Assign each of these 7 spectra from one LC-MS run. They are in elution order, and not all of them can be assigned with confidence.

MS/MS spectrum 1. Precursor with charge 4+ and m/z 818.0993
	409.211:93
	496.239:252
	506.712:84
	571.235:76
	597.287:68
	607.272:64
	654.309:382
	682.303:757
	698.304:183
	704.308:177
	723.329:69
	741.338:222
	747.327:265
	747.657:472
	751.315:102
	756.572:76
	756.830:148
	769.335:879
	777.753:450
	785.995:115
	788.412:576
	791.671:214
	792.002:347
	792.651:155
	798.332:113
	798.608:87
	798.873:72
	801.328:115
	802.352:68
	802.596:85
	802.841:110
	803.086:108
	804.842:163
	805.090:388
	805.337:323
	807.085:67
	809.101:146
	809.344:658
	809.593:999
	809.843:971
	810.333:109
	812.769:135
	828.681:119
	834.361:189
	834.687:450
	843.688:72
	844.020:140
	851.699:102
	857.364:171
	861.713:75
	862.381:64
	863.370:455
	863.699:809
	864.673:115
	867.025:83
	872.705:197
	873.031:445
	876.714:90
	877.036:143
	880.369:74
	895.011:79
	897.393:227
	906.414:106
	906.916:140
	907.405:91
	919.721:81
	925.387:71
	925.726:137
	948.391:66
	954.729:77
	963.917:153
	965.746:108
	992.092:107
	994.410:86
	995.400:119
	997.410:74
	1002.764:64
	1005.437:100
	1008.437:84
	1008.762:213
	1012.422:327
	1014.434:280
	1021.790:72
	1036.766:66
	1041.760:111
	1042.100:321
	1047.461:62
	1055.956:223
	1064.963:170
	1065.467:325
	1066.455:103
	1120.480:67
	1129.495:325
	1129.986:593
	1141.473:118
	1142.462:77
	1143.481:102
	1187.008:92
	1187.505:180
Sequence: MTVAHMWFDNQIHEADTTEDQS[Formyl]GTSFDK
Posterior probability: 30%
Other possibilities: MTVAHMWFDNQIHEADTTEDQSGT[Formyl]SFDK, probability 10%; none of these, probability 60%
These differ only in where the modification sits.
Marked peaks, assuming the first:
m/z 409.211: y3
m/z 496.239: y4
m/z 597.287: y5
m/z 654.309: y6
m/z 769.335: y7
m/z 897.393: y8
m/z 1012.422: y9
m/z 506.712: y9²⁺
m/z 1141.473: y10
m/z 571.235: y10²⁺
m/z 867.025: y22³⁺
m/z 857.364: b7
m/z 906.414: b15²⁺
m/z 963.917: b16²⁺
m/z 1014.434: b17²⁺
m/z 1064.963: b18²⁺
m/z 1129.495: b19²⁺
m/z 1187.008: b20²⁺
m/z 791.671: b20³⁺
m/z 834.361: b21³⁺
m/z 872.705: b22³⁺
m/z 925.387: b24³⁺
m/z 1041.760: b27³⁺
m/z 751.315: y7-H2O
m/z 880.369: y8-NH3
m/z 994.410: y9-H2O
m/z 995.400: y9-NH3
m/z 862.381: b14-NH3²⁺
m/z 1005.437: b17-H2O²⁺
m/z 1055.956: b18-H2O²⁺
m/z 1120.480: b19-H2O²⁺
m/z 792.002: b20³⁺ 13C
m/z 906.916: b15²⁺ 13C
m/z 925.726: b24³⁺ 13C
m/z 1042.100: b27³⁺ 13C
m/z 1065.467: b18²⁺ 13C
m/z 1187.505: b20²⁺ 13C

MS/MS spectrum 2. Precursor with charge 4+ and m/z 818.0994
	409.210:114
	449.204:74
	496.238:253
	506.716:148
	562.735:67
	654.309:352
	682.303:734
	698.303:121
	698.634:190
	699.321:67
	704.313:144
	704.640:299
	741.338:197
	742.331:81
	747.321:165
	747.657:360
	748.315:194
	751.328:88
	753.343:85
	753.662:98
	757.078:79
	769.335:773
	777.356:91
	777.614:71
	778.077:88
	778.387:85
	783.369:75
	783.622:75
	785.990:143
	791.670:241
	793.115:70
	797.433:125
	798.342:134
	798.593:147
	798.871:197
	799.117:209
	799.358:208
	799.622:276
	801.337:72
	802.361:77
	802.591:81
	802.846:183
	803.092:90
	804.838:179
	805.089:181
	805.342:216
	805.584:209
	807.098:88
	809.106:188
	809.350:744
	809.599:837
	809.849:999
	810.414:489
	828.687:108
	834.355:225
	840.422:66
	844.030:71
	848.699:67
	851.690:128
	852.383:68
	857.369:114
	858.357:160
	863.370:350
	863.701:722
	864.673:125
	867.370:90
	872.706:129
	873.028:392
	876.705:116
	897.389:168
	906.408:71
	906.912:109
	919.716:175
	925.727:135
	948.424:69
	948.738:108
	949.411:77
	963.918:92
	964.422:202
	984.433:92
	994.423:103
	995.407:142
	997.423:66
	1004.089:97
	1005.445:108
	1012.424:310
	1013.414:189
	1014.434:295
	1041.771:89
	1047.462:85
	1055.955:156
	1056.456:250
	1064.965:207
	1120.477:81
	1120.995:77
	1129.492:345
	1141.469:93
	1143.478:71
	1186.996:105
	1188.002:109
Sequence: MTVAHMWFDNQIHEADTTEDQS[Formyl]GTSFDK
Posterior probability: 25%
Other possibilities: MTVAHMWFDNQIHEADTTEDQSGT[Formyl]SFDK, probability 10%; none of these, probability 65%
These differ only in where the modification sits.
Marked peaks, assuming the first:
m/z 409.210: y3
m/z 496.238: y4
m/z 654.309: y6
m/z 769.335: y7
m/z 897.389: y8
m/z 449.204: y8²⁺
m/z 1012.424: y9
m/z 506.716: y9²⁺
m/z 1141.469: y10
m/z 857.369: b7
m/z 906.408: b15²⁺
m/z 963.918: b16²⁺
m/z 1014.434: b17²⁺
m/z 1064.965: b18²⁺
m/z 1129.492: b19²⁺
m/z 1186.996: b20²⁺
m/z 791.670: b20³⁺
m/z 834.355: b21³⁺
m/z 872.706: b22³⁺
m/z 1041.771: b27³⁺
m/z 751.328: y7-H2O
m/z 994.423: y9-H2O
m/z 995.407: y9-NH3
m/z 1005.445: b17-H2O²⁺
m/z 1055.955: b18-H2O²⁺
m/z 1056.456: b18-NH3²⁺
m/z 1120.477: b19-H2O²⁺
m/z 1120.995: b19-NH3²⁺
m/z 906.912: b15²⁺ 13C
m/z 964.422: b16²⁺ 13C

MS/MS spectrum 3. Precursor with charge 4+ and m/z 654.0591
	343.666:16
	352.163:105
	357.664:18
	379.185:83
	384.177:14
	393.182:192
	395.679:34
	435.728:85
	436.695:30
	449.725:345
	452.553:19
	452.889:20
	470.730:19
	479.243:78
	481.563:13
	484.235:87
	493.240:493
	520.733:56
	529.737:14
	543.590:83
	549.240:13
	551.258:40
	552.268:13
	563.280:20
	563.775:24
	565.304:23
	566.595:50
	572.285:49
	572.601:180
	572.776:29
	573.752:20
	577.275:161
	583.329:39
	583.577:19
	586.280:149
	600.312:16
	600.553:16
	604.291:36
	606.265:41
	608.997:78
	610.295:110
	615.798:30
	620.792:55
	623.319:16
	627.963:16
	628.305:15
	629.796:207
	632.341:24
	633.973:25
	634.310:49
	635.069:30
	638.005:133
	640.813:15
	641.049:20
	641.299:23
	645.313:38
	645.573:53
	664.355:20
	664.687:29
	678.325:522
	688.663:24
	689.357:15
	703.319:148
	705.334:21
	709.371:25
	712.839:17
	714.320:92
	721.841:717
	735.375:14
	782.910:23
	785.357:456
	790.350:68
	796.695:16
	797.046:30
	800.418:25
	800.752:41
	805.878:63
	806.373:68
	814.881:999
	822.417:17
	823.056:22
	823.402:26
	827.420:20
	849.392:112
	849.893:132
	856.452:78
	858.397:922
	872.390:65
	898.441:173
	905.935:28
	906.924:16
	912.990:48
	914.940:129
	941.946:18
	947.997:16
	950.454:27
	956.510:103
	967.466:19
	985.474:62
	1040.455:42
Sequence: AHDGGIYAISWSPDSTHLLS[Formyl]ASGDK
Posterior probability: 15%
Other possibilities: AHDGGIYAISWSPDSTHLLSAS[Formyl]GDK, probability 15%; none of these, probability 70%
These differ only in where the modification sits.
Marked peaks, assuming the first:
m/z 705.334: y7
m/z 572.285: y11²⁺
m/z 452.553: y13³⁺
m/z 721.841: y14²⁺
m/z 481.563: y14³⁺
m/z 814.881: y15²⁺
m/z 543.590: y15³⁺
m/z 858.397: y16²⁺
m/z 572.601: y16³⁺
m/z 914.940: y17²⁺
m/z 610.295: y17³⁺
m/z 950.454: y18²⁺
m/z 633.973: y18³⁺
m/z 551.258: b6
m/z 714.320: b7
m/z 357.664: b7²⁺
m/z 785.357: b8
m/z 393.182: b8²⁺
m/z 898.441: b9
m/z 449.725: b9²⁺
m/z 985.474: b10
m/z 493.240: b10²⁺
m/z 586.280: b11²⁺
m/z 629.796: b12²⁺
m/z 678.325: b13²⁺
m/z 800.418: y8-H2O
m/z 563.280: y11-H2O²⁺
m/z 563.775: y11-NH3²⁺
m/z 712.839: y14-H2O²⁺
m/z 805.878: y15-H2O²⁺
m/z 806.373: y15-NH3²⁺
m/z 849.392: y16-H2O²⁺
m/z 905.935: y17-H2O²⁺
m/z 941.946: y18-NH3²⁺
m/z 384.177: b8-H2O²⁺
m/z 967.466: b10-H2O
m/z 484.235: b10-H2O²⁺
m/z 577.275: b11-H2O²⁺
m/z 620.792: b12-H2O²⁺
m/z 452.889: y13³⁺ 13C
m/z 634.310: y18³⁺ 13C
m/z 849.893: y16-H2O²⁺ 13C

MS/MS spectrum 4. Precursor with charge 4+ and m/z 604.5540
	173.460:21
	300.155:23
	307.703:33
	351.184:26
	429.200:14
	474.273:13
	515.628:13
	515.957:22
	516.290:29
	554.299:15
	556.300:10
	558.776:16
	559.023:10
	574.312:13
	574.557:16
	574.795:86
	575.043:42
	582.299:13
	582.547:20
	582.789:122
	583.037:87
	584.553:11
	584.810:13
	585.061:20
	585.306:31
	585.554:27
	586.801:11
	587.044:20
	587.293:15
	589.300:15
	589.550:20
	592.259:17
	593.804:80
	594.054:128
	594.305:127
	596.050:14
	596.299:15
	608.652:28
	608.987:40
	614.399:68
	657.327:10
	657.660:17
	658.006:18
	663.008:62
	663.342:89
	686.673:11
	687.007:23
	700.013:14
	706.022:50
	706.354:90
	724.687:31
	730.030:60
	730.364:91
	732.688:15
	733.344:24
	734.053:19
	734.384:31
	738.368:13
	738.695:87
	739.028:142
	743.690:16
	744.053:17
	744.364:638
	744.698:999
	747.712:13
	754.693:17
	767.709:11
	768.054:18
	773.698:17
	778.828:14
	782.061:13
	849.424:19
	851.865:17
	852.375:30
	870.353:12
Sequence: ALDEYYDK[Carbamyl]HFTEFVPLRTK
Posterior probability: 80%
Other possibilities: none of these, probability 20%
Marked peaks:
m/z 614.399: y5
m/z 307.703: y5²⁺
m/z 515.957: y12³⁺
m/z 554.299: y13³⁺
m/z 608.652: y14³⁺
m/z 663.008: y15³⁺
m/z 706.022: y16³⁺
m/z 744.364: y17³⁺
m/z 782.061: y18³⁺
m/z 586.801: y18⁴⁺
m/z 300.155: b3
m/z 429.200: b4
m/z 592.259: b5
m/z 870.353: b7
m/z 516.290: y12³⁺ 13C
m/z 608.987: y14³⁺ 13C
m/z 663.342: y15³⁺ 13C
m/z 706.354: y16³⁺ 13C
m/z 744.698: y17³⁺ 13C

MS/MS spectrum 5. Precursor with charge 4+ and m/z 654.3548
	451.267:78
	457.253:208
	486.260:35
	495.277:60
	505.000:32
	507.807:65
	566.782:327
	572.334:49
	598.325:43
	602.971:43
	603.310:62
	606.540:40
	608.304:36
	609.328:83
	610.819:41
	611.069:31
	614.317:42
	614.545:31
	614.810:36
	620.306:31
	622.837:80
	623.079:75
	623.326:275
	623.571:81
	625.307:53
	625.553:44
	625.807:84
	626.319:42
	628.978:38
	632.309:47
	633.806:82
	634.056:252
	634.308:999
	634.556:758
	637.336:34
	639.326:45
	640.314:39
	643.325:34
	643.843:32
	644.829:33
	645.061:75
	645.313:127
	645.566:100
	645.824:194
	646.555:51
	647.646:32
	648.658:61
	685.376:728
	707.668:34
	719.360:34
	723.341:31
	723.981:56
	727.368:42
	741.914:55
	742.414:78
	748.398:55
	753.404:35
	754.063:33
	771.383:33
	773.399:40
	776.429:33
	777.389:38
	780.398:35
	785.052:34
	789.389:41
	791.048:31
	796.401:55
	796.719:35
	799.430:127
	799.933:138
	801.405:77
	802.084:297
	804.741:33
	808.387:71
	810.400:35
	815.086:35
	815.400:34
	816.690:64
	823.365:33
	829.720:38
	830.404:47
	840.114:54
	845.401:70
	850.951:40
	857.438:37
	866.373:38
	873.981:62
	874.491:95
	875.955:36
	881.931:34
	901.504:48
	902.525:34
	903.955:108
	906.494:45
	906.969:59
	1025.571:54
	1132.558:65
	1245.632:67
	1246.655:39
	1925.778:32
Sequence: PLYSRADTLDLPEELPGVKPFTR
Posterior probability: 75%
Other possibilities: none of these, probability 25%
Marked peaks:
m/z 451.267: y8²⁺
m/z 507.807: y9²⁺
m/z 572.334: y10²⁺
m/z 685.376: y12²⁺
m/z 457.253: y12³⁺
m/z 741.914: y13²⁺
m/z 799.430: y14²⁺
m/z 906.494: y16²⁺
m/z 802.084: y21³⁺
m/z 1132.558: b10
m/z 566.782: b10²⁺
m/z 1245.632: b11
m/z 623.326: b11²⁺
m/z 857.438: b15²⁺
m/z 614.317: b11-H2O²⁺
m/z 614.810: b11-NH3²⁺
m/z 727.368: b13-H2O²⁺
m/z 742.414: y13²⁺ 13C
m/z 799.933: y14²⁺ 13C

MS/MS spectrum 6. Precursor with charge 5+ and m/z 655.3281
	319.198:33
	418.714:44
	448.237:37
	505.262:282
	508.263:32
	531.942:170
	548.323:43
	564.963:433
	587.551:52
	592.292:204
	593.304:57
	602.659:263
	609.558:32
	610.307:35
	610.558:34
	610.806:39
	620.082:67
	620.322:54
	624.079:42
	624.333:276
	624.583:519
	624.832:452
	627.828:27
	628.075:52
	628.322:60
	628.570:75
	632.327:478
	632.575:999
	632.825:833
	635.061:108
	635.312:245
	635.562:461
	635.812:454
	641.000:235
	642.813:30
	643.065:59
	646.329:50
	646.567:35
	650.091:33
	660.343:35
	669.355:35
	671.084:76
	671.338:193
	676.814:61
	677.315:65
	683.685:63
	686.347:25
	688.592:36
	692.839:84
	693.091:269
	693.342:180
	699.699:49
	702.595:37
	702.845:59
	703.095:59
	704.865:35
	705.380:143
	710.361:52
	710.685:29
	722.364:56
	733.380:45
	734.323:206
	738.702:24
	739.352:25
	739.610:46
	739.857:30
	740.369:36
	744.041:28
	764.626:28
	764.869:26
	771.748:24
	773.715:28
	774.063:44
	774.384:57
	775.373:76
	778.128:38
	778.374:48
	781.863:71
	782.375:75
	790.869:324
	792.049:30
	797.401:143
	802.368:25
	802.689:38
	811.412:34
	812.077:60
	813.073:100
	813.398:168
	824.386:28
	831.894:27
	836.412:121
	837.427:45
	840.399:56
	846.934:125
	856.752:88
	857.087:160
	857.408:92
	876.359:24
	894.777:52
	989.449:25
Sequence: [Carbamyl]-KPRPTRAEGSDVANAVLDGADC[Carbamidomethyl]IMLSGETAK
Posterior probability: 70%
Other possibilities: K[Carbamyl]PRPTRAEGSDVANAVLDGADC[Carbamidomethyl]IMLSGETAK, probability 10%; none of these, probability 20%
These differ only in where the modification sits.
Marked peaks, assuming the first:
m/z 319.198: y3
m/z 448.237: y4
m/z 505.262: y5
m/z 592.292: y6
m/z 705.380: y7
m/z 836.412: y8
m/z 418.714: y8²⁺
m/z 676.814: y13²⁺
m/z 734.323: y14²⁺
m/z 790.869: y15²⁺
m/z 840.399: y16²⁺
m/z 669.355: b12²⁺
m/z 704.865: b13²⁺
m/z 508.263: b14³⁺
m/z 797.401: b15²⁺
m/z 531.942: b15³⁺
m/z 846.934: b16²⁺
m/z 564.963: b16³⁺
m/z 602.659: b17³⁺
m/z 641.000: b18³⁺
m/z 683.685: b20³⁺
m/z 775.373: b22³⁺
m/z 813.073: b23³⁺
m/z 856.752: b24³⁺
m/z 781.863: y15-H2O²⁺
m/z 831.894: y16-NH3²⁺
m/z 610.806: b11-H2O²⁺
m/z 660.343: b12-H2O²⁺
m/z 677.315: y13²⁺ 13C
m/z 857.087: b24³⁺ 13C

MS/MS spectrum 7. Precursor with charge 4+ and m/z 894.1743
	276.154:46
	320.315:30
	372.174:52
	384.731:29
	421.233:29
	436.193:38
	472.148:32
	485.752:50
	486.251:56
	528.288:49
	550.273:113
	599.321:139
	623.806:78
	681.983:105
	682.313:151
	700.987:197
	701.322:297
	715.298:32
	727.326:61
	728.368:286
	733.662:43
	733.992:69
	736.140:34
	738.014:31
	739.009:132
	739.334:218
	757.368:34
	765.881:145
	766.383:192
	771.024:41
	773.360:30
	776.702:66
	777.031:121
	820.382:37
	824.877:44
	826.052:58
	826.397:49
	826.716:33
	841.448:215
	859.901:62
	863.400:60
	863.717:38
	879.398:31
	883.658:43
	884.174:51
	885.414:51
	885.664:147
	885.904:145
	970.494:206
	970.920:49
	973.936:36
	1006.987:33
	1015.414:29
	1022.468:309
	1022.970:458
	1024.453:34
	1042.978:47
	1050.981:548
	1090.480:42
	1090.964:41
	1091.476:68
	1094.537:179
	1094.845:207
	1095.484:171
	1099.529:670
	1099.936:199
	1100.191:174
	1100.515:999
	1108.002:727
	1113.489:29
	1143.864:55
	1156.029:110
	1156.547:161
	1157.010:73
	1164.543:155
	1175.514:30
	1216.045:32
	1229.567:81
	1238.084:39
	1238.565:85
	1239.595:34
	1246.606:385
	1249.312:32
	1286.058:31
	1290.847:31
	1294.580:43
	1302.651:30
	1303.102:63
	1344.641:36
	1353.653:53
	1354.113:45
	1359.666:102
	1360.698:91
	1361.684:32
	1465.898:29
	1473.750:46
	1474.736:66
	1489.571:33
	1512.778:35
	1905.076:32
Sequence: none found

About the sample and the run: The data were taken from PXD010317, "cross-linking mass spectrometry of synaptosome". The sample under study is from Mus musculus. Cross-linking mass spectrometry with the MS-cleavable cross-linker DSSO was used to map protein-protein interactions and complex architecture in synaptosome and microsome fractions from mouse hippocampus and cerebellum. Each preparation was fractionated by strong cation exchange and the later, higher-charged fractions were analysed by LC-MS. The sample: run type: fraction series; strain: C57BL/6; material: hippocampus; extract: synaptosome fraction; treatment: DSSO cross-linking; fraction: SCX fraction 17. The peptides result from digestion with trypsin. Note that the data were acquired on LTQ Orbitrap Elite with CID fragmentation.